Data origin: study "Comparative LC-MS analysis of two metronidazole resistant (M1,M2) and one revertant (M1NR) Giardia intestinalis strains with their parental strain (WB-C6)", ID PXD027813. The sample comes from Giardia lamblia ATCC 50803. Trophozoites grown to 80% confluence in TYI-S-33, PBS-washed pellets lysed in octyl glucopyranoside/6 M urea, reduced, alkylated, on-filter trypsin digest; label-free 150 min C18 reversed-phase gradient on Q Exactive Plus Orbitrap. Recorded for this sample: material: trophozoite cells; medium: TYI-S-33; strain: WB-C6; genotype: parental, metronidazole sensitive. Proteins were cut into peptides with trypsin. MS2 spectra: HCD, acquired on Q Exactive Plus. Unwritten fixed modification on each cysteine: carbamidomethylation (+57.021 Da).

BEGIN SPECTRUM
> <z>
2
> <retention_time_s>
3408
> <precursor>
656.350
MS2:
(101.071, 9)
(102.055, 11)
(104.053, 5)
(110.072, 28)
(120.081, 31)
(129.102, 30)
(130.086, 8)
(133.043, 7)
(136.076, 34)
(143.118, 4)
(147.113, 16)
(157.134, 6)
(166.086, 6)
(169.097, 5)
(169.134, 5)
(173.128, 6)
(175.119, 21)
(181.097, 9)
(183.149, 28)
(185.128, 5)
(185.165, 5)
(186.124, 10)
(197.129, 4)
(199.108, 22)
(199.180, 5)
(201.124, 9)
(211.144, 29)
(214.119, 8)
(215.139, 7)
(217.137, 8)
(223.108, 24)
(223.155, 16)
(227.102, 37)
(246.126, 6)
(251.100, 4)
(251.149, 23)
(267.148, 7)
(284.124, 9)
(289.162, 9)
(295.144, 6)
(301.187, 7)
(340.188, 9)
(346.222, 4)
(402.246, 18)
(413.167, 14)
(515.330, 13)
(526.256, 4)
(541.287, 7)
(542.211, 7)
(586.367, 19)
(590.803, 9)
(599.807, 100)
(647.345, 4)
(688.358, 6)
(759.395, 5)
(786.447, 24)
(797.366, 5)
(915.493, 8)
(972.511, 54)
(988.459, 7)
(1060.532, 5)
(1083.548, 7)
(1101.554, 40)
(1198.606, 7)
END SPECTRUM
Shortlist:
1) LPEGEEAAILNR - confident, 99%
PTMs: none | Chemical formula: C56H94N16O20 | Share of listed intensity explained: 57% | Bond coverage: 10 of 11 | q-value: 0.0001 | Protein match: Vacuolar protein sorting 35 (GL50803_0023833, E2RU45) | Protein's organism: Giardia intestinalis
Annotation:
175.119  y1+
289.162  y2+
402.246  y3+
515.330  y4+
586.367  y5+
786.447  y7+
915.493  y8+
972.511  y9+
1101.554  y10+
1198.606  y11+
599.807  y11++
211.144  b2+
340.188  b3+
526.256  b5+
797.366  b8+
1083.548  y10-H2O+
590.803  y11-H2O++
183.149  a2+
647.345  parent-H2O++
157.134  internal AI-CO
185.128  internal AI
199.108  internal PE-CO
227.102  internal PE
284.124  internal PEG
413.167  internal PEGE
542.211  internal PEGEE
102.055  immonium E